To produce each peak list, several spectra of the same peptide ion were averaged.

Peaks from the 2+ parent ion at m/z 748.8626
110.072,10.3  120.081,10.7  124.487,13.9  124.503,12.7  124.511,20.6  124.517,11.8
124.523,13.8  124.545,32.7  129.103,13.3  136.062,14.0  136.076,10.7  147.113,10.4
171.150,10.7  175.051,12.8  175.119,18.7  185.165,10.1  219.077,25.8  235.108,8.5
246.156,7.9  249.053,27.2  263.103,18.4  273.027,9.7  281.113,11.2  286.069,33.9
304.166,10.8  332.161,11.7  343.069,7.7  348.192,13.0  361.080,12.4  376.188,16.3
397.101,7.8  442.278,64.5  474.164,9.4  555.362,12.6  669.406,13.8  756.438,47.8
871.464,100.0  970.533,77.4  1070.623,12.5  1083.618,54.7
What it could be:
1) MT[+79.9663]TIVDSNLPVAR [leaning]
2) MTT[+79.9663]IVDSNLPVAR [doubtful]
From protein: D-mannonate oxidoreductase (uxuB, P39160); Protein's organism: Escherichia coli
Matched peaks (top candidate): 175.12 is y1, 246.16 is y2, 442.28 is y4, 555.36 is y5, 669.41 is y6, 756.44 is y7, 871.46 is y8, 970.53 is y9, 1083.62 is y10

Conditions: The sample was obtained from Escherichia coli. Fragmentation method: HCD.